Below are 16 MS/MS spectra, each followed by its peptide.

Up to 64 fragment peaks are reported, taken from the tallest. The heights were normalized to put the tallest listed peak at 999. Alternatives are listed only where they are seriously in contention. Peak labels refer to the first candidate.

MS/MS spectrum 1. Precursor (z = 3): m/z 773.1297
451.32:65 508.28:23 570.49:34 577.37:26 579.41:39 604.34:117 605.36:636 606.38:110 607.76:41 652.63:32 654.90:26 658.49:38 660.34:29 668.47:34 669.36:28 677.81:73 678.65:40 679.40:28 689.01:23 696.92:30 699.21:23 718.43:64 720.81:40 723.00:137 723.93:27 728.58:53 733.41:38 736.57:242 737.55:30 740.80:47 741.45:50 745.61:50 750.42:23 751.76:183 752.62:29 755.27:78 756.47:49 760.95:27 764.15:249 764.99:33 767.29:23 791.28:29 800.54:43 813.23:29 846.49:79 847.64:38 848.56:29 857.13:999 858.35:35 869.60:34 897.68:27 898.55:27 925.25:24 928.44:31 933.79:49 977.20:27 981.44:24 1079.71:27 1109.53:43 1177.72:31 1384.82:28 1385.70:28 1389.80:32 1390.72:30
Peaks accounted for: b14(2+) at 857.13, y3 at 605.36, b12(2+) at 736.57, b3 at 604.34, y3+i at 606.38, y5 at 846.49, y1 at 451.32, y4 at 718.43, y5+i at 847.64, y11 at 1389.80, y11+i at 1390.72, y2 at 508.28
Ranking: {"(+304.21)-SLVPQVSQATGVQLPGK(+304.21)": "90%"}
Organism: Homo sapiens
Precursor neutral mass: 2316.367 Da
Order not shown by the fragments: S1-V3, P4-V6, S7-V12

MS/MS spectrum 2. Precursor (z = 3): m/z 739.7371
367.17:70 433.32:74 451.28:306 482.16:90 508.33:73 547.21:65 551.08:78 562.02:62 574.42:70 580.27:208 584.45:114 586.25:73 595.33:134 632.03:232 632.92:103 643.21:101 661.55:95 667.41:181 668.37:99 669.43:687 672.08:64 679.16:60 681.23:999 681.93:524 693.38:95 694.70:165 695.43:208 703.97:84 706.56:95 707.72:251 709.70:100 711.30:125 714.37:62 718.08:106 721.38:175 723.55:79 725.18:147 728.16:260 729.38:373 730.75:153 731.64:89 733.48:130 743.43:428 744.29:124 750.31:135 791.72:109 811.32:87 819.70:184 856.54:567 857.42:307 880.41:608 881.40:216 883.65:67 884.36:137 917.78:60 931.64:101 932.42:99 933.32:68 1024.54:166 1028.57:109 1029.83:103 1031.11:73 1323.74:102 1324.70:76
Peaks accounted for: b10(2+) at 681.23, y9(2+) at 669.43, b5 at 880.41, y4 at 856.54, y3 at 743.43, b11-H2O(2+) or b11-NH3(2+) at 729.38, y4+i at 857.42, y1 at 451.28, b9(2+) at 632.03, b5+i at 881.40, y2 at 580.27, b12(2+) at 819.70, b13(2+) at 884.36, b4 at 733.48, y3+i at 744.29, y1-H2O at 433.32, b3 at 586.25, b4(2+) at 367.17
Ranking: {"(+304.21)-GSHFFPGNNVIYEK(+304.21)": "99%"}
Organism: Homo sapiens
Precursor neutral mass: 2216.189 Da
Order not shown by the fragments: G1-H3, P6-N9

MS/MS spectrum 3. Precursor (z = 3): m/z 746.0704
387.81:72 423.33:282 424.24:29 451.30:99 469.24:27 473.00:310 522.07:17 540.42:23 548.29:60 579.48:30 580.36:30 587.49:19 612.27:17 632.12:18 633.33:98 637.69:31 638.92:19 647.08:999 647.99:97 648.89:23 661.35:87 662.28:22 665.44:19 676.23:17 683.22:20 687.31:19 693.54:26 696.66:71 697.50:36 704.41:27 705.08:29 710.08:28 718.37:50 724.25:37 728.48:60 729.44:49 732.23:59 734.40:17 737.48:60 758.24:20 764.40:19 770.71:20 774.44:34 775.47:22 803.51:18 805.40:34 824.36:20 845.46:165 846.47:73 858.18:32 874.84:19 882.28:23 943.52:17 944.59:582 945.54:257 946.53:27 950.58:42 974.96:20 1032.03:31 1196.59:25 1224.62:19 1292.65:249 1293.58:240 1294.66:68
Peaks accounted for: y12(2+) at 647.08, b6 at 944.59, b6(2+) at 473.00, b5(2+) at 423.33, b6+i at 945.54, y12 at 1292.65, y12+i at 1293.58, b5 at 845.46, y3-H2O at 451.30, a3 at 633.33, b3 at 661.35, b5+i at 846.47, b2 at 548.29, b4 at 774.44, y3 at 469.24, b3+i at 662.28, b4+i at 775.47
Ranking: {"(+304.21)-QDLLAVPPDLTSAAAMYR": "90%"}
Organism: Homo sapiens
Precursor neutral mass: 2235.189 Da
Order not shown by the fragments: Q1-D2, P7-A15, M16-R18

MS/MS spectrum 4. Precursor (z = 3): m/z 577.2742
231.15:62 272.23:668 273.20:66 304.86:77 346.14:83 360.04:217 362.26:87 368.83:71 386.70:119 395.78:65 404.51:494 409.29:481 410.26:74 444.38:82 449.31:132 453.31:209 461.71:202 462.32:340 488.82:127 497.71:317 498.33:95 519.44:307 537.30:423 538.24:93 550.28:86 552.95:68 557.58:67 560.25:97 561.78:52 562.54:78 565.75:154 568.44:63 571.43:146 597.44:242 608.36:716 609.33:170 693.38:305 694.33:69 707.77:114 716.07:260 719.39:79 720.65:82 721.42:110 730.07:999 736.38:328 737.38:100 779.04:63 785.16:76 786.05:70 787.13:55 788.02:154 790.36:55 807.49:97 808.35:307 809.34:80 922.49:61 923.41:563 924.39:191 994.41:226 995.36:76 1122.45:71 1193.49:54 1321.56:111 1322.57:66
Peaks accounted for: b11(2+) at 730.07, y5 at 608.36, y2 at 272.23, b6 at 923.41, y7(2+) at 404.51, y3 at 409.29, y4 at 537.30, y6 at 736.38, b7(2+) at 497.71, y9(2+) at 519.44, b5 at 808.35, b4 at 693.38, b9(2+) at 597.44, b7 at 994.41, y8(2+) at 461.71, b6+i at 924.39, y5+i at 609.33, prec-H2O(3+) at 571.43, b2 at 449.31, b7-H2O(2+) at 488.82, b10 at 1321.56, y6+i at 737.38, y7 at 807.49, b3-H2O at 560.25, y4+i at 538.24, b1 at 362.26, a3 at 550.28, b5+i at 809.34, y6-NH3 at 719.39, y5(2+) at 304.86, b7+i at 995.36, y3+i at 410.26, b8 at 1122.45, y6(2+) at 368.83, b4+i at 694.33, b8-H2O(2+) at 552.95, b10+i at 1322.57, y8 at 922.49, b9 at 1193.49, b8(2+) at 561.78
Ranking: {"(+304.21)-GSEDDDAQAQHPR": "99%"}
Organism: Homo sapiens
Precursor neutral mass: 1728.801 Da
Order not shown by the fragments: E3-D4, P12-R13

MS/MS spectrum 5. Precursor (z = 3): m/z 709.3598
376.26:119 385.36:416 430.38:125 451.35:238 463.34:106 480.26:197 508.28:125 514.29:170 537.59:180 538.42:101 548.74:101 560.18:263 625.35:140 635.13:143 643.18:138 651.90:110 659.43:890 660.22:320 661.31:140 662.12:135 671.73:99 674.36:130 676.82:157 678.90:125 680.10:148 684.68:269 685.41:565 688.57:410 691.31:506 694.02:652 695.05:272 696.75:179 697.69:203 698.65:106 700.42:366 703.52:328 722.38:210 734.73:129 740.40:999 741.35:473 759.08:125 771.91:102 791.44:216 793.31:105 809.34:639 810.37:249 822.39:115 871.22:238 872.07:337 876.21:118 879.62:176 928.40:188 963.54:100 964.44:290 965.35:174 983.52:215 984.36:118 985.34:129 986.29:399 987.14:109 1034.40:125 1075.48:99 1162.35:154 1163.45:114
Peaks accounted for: y6 at 740.40, y12(2+) at 659.43, b12(2+) at 694.02, b6 at 809.34, y6+i at 741.35, y3 at 385.36, y8 at 964.44, b6+i at 810.37, b6-H2O at 791.44, b5 at 722.38, b16(2+) at 928.40, y8+i at 965.35, y4 at 514.29, b11(2+) or y5-H2O at 625.35, b1 at 376.26, y17(2+) at 876.21, b8 at 963.54
Ranking: {"(+304.21)-AAGMSSPGAQSHPEELPR": "99%"}
Organism: Homo sapiens
Precursor neutral mass: 2125.058 Da
Order not shown by the fragments: A2-S5, P7-G8, A9-Q10, S11-H12, P13-E14, P17-R18

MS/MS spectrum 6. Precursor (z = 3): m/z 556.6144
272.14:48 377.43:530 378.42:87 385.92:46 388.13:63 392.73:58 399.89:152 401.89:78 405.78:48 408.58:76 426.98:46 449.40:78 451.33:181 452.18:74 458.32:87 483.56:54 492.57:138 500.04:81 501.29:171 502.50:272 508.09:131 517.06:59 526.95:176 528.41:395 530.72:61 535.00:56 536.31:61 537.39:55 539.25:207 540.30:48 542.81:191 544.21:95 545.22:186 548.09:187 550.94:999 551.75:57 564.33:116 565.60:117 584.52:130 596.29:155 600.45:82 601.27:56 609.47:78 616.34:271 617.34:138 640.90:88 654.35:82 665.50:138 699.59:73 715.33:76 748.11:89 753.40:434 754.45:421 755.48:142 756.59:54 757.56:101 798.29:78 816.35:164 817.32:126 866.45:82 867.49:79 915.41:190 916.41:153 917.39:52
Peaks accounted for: prec-H2O(3+) at 550.94, y6(2+) at 377.43, y6 at 753.40, y5 at 616.34, b5 at 915.41, b6(2+) at 526.95, y4 at 501.29, b4 at 816.35, y5+i at 617.34, b7(2+) at 584.52, b8(2+) at 640.90, b5(2+) at 458.32, b4-H2O at 798.29, b3 at 715.33, y3 at 388.13, y2-NH3 at 272.14
Ranking: {"(+304.21)-FC(+45.99)NTVHDIVNR": "99%"}
Organism: Homo sapiens
Precursor neutral mass: 1666.821 Da
Order not shown by the fragments: F1-N3, V9-R11

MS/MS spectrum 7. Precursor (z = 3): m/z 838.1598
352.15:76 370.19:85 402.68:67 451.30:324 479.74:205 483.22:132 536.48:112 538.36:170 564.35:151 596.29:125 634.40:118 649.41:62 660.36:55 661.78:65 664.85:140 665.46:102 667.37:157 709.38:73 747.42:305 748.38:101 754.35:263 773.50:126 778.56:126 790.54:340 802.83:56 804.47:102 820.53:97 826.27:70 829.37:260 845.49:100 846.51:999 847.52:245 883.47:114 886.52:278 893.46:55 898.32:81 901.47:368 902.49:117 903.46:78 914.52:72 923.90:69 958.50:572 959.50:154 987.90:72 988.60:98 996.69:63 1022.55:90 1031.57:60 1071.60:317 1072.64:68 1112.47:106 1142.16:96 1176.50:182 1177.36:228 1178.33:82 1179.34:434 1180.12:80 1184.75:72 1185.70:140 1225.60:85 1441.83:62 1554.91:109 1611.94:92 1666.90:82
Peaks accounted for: b5 at 846.51, y6 at 958.50, y5 at 901.47, y1 at 451.30, y7 at 1071.60, b4 at 747.42, b5+i at 847.52, y6(2+) at 479.74, y2 at 538.36, y3 at 667.37, y6+i at 959.50, b10(2+) or y16(3+) at 664.85, b3 at 634.40, y5+i at 902.49, y14(2+) or y5-H2O at 883.47, y7(2+) at 536.48, b12 at 1554.91, y4 at 804.47, b4+i at 748.38, b13 at 1611.94, b17-H2O(2+) at 1022.55, y13 at 1666.90, b15-H2O(2+) at 914.52, y8 at 1184.75, y7+i at 1072.64, y4(2+) at 402.68, y16(2+) at 996.69, b11 at 1441.83, b17(2+) at 1031.57
Ranking: {"(+304.21)-SELLVPGSQLILGPHESK(+304.21)": "99%"}
Organism: Homo sapiens
Precursor neutral mass: 2511.458 Da
Order not shown by the fragments: S1-E2, P6-L10

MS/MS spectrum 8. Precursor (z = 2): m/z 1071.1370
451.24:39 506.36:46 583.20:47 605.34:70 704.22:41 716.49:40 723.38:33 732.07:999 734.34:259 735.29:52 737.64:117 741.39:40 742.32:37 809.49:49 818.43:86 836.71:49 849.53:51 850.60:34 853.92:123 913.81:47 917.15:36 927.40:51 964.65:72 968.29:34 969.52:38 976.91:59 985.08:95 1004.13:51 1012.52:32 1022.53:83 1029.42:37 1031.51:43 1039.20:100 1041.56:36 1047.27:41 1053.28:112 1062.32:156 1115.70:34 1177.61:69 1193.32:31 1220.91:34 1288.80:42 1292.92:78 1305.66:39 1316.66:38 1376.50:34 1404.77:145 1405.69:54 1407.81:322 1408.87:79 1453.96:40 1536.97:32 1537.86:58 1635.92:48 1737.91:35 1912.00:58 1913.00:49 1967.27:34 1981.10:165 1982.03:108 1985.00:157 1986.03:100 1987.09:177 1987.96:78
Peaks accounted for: b7 at 1407.81, y6 at 734.34, prec-H2O(2+) at 1062.32, y12 at 1404.77, b10(2+) at 853.92, b1 at 737.64, b9(2+) or b2-H2O at 818.43, b7+i at 1408.87, b6 at 1292.92, b3 at 964.65, y5 at 605.34, y10 at 1177.61, y12+i at 1405.69, y6+i at 735.29, y7 at 849.53, b2 at 836.71, b9 at 1635.92, y4 at 506.36, y6-H2O at 716.49, y11 at 1305.66, b12 at 1967.27, y7+i at 850.60, b8 at 1536.97
Ranking: {"(+304.21)-K(+304.21)VQSLQDEVAFLR": "99%"}
Organism: Homo sapiens
Precursor neutral mass: 2140.259 Da
Order not shown by the fragments: S4-Q6, F11-L12

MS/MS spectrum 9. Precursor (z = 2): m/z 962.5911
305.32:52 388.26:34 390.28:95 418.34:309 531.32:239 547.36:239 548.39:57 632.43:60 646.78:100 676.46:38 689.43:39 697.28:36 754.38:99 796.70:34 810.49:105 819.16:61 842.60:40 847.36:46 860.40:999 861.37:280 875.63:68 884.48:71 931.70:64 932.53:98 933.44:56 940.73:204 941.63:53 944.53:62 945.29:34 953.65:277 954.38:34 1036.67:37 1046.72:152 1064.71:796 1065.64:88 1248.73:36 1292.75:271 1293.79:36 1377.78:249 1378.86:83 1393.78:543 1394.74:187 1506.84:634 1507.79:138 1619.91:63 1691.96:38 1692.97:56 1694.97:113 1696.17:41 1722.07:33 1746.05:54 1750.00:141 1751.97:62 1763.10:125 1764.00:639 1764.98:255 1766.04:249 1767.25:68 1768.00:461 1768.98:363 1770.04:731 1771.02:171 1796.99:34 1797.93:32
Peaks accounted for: y8 at 860.40, b4 at 1064.71, y11 at 1506.84, y10 at 1393.78, b1 at 418.34, y8+i at 861.37, prec-H2O(2+) at 953.65, y9 at 1292.75, b7 at 1377.78, b2 at 531.32, y5 at 547.36, y10+i at 1394.74, b4-H2O at 1046.72, b11 at 1750.00, y11+i at 1507.79, y9(2+) at 646.78, y11(2+) at 754.38, a1 at 390.28, b4+i at 1065.64, b7+i at 1378.86, b11(2+) at 875.63, b10-NH3 at 1619.91, b10(2+) at 819.16, b3 at 632.43, y5+i at 548.39, b7(2+) at 689.43, y6 at 676.46, a4 at 1036.67, b6 at 1248.73, y10(2+) at 697.28, y9+i at 1293.79, a11 at 1722.07
Ranking: {"(+304.21)-LITK(+304.21)PSEGTTLR": "99%"}
Organism: Homo sapiens
Precursor neutral mass: 1923.168 Da
Order not shown by the fragments: P5-S6, G8-T10

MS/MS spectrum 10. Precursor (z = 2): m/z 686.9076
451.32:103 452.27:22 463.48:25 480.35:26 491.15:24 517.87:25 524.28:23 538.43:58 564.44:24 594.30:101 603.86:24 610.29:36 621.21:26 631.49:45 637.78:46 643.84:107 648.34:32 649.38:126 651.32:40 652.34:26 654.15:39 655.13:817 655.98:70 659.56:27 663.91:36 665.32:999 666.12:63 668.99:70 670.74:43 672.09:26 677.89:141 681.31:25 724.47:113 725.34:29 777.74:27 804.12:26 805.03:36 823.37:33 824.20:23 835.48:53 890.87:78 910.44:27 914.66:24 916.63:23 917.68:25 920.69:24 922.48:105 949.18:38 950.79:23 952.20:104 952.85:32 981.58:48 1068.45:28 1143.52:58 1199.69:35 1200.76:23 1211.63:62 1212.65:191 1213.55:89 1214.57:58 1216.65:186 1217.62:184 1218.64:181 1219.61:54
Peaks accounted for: prec-H2O(2+) at 677.89, b4 at 649.38, y3 at 724.47, b6 at 922.48, y1 at 451.32, y2 at 538.43, b5 at 835.48, y6 at 981.58, y3+i at 725.34, y5 at 910.44, y1+i at 452.27
Ranking: {"(+304.21)-SASVWSK(+304.21)": "90%"}
Organism: Homo sapiens
Precursor neutral mass: 1371.801 Da
Order not shown by the fragments: S3-V4

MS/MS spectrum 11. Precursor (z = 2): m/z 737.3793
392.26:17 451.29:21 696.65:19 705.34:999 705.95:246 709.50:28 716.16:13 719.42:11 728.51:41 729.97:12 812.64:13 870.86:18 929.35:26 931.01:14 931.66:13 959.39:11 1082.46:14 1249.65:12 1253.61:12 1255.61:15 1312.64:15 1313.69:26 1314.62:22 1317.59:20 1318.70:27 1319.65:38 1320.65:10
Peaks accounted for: prec-H2O(2+) at 728.51
Ranking: {"(+304.21)-SAWYM(+15.99)GPVSR": "90%"}
Organism: Homo sapiens
Precursor neutral mass: 1472.744 Da
Order not shown by the fragments: S1-R10

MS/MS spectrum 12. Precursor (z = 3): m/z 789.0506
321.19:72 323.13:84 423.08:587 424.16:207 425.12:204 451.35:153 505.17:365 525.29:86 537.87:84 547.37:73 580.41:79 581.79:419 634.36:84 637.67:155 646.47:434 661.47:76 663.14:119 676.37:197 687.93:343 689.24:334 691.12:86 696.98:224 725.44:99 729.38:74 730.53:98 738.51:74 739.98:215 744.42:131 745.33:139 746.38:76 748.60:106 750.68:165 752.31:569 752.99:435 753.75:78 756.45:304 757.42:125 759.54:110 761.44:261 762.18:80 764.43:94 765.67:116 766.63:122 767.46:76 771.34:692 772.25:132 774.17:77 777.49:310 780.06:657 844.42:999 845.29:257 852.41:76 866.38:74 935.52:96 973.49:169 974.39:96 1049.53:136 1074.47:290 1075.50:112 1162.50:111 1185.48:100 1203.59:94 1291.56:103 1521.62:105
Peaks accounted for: y7 at 844.42, y13(2+) at 780.06, y7(2+) at 423.08, b11-H2O(2+) at 752.31, b9(2+) at 646.47, b8(2+) at 581.79, y4 at 505.17, b10-H2O(2+) at 687.93, y9 at 1074.47, b11(2+) at 761.44, y7+i at 845.29, b10(2+) at 696.98, y8 at 973.49, b7 at 1049.53, y9+i at 1075.50, b8 at 1162.50, b11 at 1521.62, b9 at 1291.56, b6 at 935.52, y10 at 1203.59, y9(2+) at 537.87, y5 or a3 at 634.36, y15(2+) at 852.41, y6-H2O at 729.38, b13(2+) at 866.38, b2 at 547.37
Ranking: {"(+304.21)-IEDSGENLETEPLESQDR": "99%"}
Organism: Homo sapiens
Precursor neutral mass: 2364.130 Da
Order not shown by the fragments: I1-E2, S4-G5, P12-L13, S15-R18

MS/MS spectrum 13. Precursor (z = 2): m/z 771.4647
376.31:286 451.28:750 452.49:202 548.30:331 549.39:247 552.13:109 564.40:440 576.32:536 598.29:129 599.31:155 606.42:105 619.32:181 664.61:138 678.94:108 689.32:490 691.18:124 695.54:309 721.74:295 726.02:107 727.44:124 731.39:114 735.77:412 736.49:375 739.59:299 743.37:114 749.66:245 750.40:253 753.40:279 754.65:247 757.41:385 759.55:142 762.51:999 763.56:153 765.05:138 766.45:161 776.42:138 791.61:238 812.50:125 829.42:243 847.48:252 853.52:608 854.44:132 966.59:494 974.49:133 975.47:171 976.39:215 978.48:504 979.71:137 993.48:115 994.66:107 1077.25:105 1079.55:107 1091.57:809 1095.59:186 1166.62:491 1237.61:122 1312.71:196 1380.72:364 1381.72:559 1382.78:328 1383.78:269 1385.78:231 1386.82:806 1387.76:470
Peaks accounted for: prec-H2O(2+) at 762.51, b8 at 1091.57, y1 at 451.28, y5 at 853.52, b3 at 576.32, b7 at 978.48, y6 at 966.59, y8 at 1166.62, b4 at 689.32, y2 at 564.40, a3 at 548.30, y3 at 695.54, b1 at 376.31, b6 at 847.48, b6-H2O at 829.42, y7 at 1095.59, y4 at 766.45, b5 at 776.42, y5+i at 854.44
Ranking: {"(+304.21)-AAEISAMLK(+304.21)": "99%"}
Organism: Homo sapiens
Precursor neutral mass: 1540.915 Da
Order not shown by the fragments: none

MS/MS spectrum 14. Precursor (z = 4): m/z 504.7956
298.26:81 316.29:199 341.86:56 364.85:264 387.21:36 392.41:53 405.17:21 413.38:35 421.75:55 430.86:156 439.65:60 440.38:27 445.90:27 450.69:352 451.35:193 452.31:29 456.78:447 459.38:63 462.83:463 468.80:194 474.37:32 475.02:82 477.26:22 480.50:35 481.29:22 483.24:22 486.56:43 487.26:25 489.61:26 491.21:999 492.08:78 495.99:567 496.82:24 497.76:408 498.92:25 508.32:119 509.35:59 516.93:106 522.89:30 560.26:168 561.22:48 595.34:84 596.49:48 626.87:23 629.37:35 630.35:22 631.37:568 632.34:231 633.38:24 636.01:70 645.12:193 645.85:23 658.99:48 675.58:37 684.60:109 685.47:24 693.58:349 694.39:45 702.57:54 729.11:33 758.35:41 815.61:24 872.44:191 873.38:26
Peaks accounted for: y7(2+) at 491.21, b4 at 631.37, y11(2+) at 693.58, b5(2+) at 364.85, b4+i at 632.34, b4(2+) at 316.29, y1 at 451.35, y10(2+) at 645.12, b3 at 560.26, y2 at 508.32, y11-H2O(2+) at 684.60, y3 at 595.34, y3(2+) at 298.26, b3+i at 561.22, y1+i at 452.31
Ranking: {"(+304.21)-SPAAPPPLPTTSSGK(+304.21)": "99%"}
Organism: Homo sapiens
Precursor neutral mass: 2015.153 Da
Order not shown by the fragments: S1-A3, P6-L8, P9-S12

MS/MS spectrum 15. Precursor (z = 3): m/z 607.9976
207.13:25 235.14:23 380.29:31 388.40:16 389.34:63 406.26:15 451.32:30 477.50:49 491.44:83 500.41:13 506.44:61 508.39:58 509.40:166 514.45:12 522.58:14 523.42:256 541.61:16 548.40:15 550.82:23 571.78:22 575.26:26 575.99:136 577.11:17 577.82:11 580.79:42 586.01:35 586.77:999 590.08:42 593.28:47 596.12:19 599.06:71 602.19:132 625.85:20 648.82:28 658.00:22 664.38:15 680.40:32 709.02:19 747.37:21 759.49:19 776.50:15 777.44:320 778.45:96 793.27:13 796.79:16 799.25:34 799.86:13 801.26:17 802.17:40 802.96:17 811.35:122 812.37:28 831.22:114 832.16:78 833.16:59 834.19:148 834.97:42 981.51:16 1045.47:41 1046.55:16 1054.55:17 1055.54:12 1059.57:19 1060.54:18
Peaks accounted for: y5 at 777.44, b7(2+) at 523.42, prec-H2O(3+) at 602.19, b5 at 811.35, y5+i at 778.45, y2-NH3 at 491.44, y5(2+) at 389.34, y7(2+) at 506.44, y2 at 508.39, b7 at 1045.47, y1 at 451.32, b5+i at 812.37, b10-H2O(2+) at 648.82, b8(2+) at 571.78, b10(2+) at 658.00, b7+i at 1046.55
Ranking: {"(+304.21)-TGNSM(+15.99)PHPATGK(+304.21)": "99%"}
Organism: Homo sapiens
Precursor neutral mass: 1820.971 Da
Order not shown by the fragments: T1-M5, P6-H7, A9-T10

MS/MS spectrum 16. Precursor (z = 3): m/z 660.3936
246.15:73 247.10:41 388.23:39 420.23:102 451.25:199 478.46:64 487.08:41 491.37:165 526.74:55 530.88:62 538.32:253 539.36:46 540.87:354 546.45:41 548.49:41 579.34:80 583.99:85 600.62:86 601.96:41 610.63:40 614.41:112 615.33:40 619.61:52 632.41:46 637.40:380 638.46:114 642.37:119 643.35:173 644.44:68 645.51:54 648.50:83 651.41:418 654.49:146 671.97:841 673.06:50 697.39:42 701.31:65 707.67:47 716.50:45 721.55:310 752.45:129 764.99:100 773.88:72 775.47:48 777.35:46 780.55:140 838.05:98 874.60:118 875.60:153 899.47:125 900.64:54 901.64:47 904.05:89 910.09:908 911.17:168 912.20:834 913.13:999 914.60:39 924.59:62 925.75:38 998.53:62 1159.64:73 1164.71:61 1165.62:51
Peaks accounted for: b6(2+) at 671.97, y3 at 637.40, b4(2+) at 540.87, b7(2+) at 721.55, y2 at 538.32, y1 at 451.25, b3(2+) or y6-NH3(2+) at 491.37, prec-H2O(3+) at 654.49, y8(2+) at 780.55, y4 at 752.45, y5 at 899.47, y3+i at 638.46, b5(2+) at 614.41, b1 at 420.23, b8(2+) at 764.99, y6 at 998.53, y5+i at 900.64, y2+i at 539.36
Ranking: {"(+304.21)-DK(+304.21)EVFDVSK(+304.21)": "99%"}
Organism: Homo sapiens
Precursor neutral mass: 1978.159 Da
Order not shown by the fragments: K2-E3

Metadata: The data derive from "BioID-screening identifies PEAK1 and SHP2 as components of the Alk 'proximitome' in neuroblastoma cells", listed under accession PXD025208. Derived from Homo sapiens. The study used BioID proximity labelling to identify proteins near the receptor tyrosine kinase ALK in neuroblastoma cells. Cells expressing inducible ALK-BirA* fusions were stimulated with ALKAL ligands with or without the ALK inhibitor lorlatinib. Biotinylated proteins were pulled down and quantified by TMT multiplexing. Experimental condition: strain: neuroblastoma cell line expressing inducible ALK-BirA*; material: cells; extract: streptavidin pull-down of biotinylated proteins. The enzyme used for digestion was trypsin. Instrument and fragmentation method: Orbitrap Fusion Lumos, CID. Fragment masses are of low resolution, good to about 0.5 m/z.